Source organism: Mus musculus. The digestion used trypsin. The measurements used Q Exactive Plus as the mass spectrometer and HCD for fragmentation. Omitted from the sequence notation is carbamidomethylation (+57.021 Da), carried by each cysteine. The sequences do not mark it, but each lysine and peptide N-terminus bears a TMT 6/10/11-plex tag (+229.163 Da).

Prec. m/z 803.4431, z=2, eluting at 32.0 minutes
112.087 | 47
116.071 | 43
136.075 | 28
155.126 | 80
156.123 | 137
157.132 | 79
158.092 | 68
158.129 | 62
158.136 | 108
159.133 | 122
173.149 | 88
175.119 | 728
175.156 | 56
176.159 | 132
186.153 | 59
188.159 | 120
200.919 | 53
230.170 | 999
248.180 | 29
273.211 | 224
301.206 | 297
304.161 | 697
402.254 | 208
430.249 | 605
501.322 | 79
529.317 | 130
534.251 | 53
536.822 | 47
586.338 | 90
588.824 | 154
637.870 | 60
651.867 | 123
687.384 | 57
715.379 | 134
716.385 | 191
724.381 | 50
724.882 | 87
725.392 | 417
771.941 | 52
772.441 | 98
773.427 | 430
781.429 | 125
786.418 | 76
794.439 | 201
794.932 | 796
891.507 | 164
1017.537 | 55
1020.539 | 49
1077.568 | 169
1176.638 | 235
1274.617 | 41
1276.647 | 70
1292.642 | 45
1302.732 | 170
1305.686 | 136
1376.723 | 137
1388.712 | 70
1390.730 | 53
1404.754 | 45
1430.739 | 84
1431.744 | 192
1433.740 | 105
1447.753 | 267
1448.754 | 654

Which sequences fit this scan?
  AEVGEKTEER	0.99

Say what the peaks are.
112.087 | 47 imm R-NH3
116.071 | 43 ?
136.075 | 28 ?
155.126 | 80 ?
156.123 | 137 ?
157.132 | 79 ?
158.092 | 68 y(1)-NH3
158.129 | 62 ?
158.136 | 108 ?
159.133 | 122 ?
173.149 | 88 ?
175.119 | 728 y(1)
175.156 | 56 ?
176.159 | 132 ?
186.153 | 59 ?
188.159 | 120 ?
200.919 | 53 ?
230.170 | 999 whole tag
248.180 | 29 ?
273.211 | 224 a(1)
301.206 | 297 b(1)
304.161 | 697 y(2)
402.254 | 208 a(2)
430.249 | 605 b(2)
501.322 | 79 a(3)
529.317 | 130 b(3)
534.251 | 53 y(4)
536.822 | 47 b(6)++
586.338 | 90 b(4)
588.824 | 154 y(8)++
637.870 | 60 ?
651.867 | 123 b(8)++
687.384 | 57 a(5)
715.379 | 134 b(5)
716.385 | 191 b(9)++
724.381 | 50 ?
724.882 | 87 ?
725.392 | 417 ?
771.941 | 52 ?
772.441 | 98 ?
773.427 | 430 ?
781.429 | 125 ?
786.418 | 76 ?
794.439 | 201 prec-H2O++
794.932 | 796 prec-NH3++
891.507 | 164 y(5)
1017.537 | 55 ?
1020.539 | 49 ?
1077.568 | 169 y(7)
1176.638 | 235 y(8)
1274.617 | 41 ?
1276.647 | 70 ?
1292.642 | 45 ?
1302.732 | 170 b(8)
1305.686 | 136 y(9)
1376.723 | 137 ?
1388.712 | 70 ?
1390.730 | 53 ?
1404.754 | 45 ?
1430.739 | 84 ?
1431.744 | 192 ?
1433.740 | 105 ?
1447.753 | 267 ?
1448.754 | 654 ?

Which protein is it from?
Lamina-associated polypeptide 2, isoforms beta/delta/epsilon/gamma (Tmpo, Q61029), residues 328 to 337.

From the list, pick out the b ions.
b1, b2, b3, b4, b5, b6, b8 and b9.